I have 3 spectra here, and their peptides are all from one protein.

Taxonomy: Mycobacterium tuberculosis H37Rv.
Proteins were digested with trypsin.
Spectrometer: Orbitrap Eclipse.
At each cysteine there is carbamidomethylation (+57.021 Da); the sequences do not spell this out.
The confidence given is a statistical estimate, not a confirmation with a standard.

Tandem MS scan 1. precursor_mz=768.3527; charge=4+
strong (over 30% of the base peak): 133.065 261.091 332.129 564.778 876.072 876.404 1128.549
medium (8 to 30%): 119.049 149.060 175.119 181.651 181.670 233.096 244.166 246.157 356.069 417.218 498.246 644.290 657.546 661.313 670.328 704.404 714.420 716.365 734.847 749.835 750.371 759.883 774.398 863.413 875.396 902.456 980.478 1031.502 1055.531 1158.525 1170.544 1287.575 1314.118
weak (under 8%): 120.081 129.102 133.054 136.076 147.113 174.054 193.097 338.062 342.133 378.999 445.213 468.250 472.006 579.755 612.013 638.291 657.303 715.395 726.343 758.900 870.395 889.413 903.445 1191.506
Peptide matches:
- MEALPEDYDRVPADEPNPEQIYHDAR | 99%
Annotated peaks: 136.076 [immonium Y], 175.119 [y(1)+], 233.096 [a(2)+], 246.157 [y(2)+], 261.091 [b(2)+], 332.129 [b(3)+], 342.133 [int. PED], 417.218 [a(4)+], 445.213 [b(4)+], 468.250 [int. PEQI], 498.246 [y(4)+], 564.778 [y(9)++], 644.290 [y(5)-NH3+], 661.313 [y(5)+], 670.328 [y(11)++], 726.343 [y(12)-NH3++], 734.847 [y(12)++], 774.398 [y(6)+], 876.072 [y(22)+++], 876.404 [y(15)++], 902.456 [y(7)+], 1031.502 [y(8)+], 1128.549 [y(9)+]

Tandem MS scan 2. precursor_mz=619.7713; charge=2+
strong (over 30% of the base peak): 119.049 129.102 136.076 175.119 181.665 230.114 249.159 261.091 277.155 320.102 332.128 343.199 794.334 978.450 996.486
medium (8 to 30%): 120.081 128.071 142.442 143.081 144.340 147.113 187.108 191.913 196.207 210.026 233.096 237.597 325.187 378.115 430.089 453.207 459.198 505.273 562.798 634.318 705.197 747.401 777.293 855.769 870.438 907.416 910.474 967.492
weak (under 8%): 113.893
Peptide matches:
- MEALPEDYDR | 99%
Annotated peaks: 136.076 [immonium Y], 175.119 [y(1)+], 233.096 [a(2)+], 261.091 [b(2)+], 332.128 [b(3)+], 453.207 [y(3)+], 794.334 [y(6)+], 907.416 [y(7)+], 978.450 [y(8)+]

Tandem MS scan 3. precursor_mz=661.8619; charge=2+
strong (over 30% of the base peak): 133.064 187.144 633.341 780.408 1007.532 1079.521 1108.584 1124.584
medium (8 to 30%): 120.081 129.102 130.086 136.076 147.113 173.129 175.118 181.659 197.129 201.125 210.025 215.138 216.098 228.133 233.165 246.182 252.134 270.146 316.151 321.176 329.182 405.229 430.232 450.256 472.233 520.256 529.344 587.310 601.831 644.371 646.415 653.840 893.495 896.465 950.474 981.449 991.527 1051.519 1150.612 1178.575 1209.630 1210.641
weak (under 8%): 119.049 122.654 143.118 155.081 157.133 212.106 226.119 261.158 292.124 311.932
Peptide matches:
- ITTNLFLDMVR | 99%
Annotated peaks: 120.081 [immonium F], 175.118 [y(1)+], 187.144 [a(2)+], 197.129 [b(2)-H2O+], 215.138 [b(2)+], 329.182 [int. TNL], 405.229 [y(3)+], 430.232 [b(4)+], 520.256 [y(4)+], 633.341 [y(5)+], 780.408 [y(6)+], 893.495 [y(7)+], 1007.532 [y(8)+], 1108.584 [y(9)+], 1209.630 [y(10)+], 1210.641 [y(10)+ iso1]

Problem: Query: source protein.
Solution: ECF RNA polymerase sigma factor SigE (sigE, P9WGG7).

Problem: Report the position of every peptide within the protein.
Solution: ITTNLFLDMVR (139-149), MEALPEDYDR (156-165), MEALPEDYDRVPADEPNPEQIYHDAR (156-181).

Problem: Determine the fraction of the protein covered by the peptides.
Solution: That is 37 of 257 residues, so 14%.